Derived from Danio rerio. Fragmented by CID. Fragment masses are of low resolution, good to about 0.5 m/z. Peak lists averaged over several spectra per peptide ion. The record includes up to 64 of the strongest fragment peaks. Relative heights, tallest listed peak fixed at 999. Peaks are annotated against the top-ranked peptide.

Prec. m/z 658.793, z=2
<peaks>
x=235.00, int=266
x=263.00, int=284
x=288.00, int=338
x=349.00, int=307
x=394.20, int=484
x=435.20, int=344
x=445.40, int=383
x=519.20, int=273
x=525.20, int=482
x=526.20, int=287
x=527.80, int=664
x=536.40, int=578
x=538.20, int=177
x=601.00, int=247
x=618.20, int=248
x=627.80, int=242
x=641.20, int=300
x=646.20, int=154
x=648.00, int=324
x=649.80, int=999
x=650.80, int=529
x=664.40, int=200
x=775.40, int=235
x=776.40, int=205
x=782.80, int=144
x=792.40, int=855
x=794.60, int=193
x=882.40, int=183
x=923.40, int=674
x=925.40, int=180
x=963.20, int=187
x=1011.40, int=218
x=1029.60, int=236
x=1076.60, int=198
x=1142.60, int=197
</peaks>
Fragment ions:
y2+ 288.00
y3+ 435.20
y4+ 536.40
y5+ 664.40
y6+ 792.40
y7+ 923.40
y8++ 527.80
b2+ 263.00
b3+ 394.20
b4+ 525.20
b7+ 882.40
b8+ 1029.60
b9+ 1142.60
y6-NH3+ 775.40
b8-H2O+ 1011.40
a2+ 235.00
p-H2O++ 649.80
Plausible peptides:
1) DFMMQQTM(ox)LR (prob. 99%)
Elemental formula: C54H89N15O17S3
Theoretical neutral mass: 1315.5723 Da
Bond coverage: 8 of 9
Order not fixed by the main ion series: D1-F2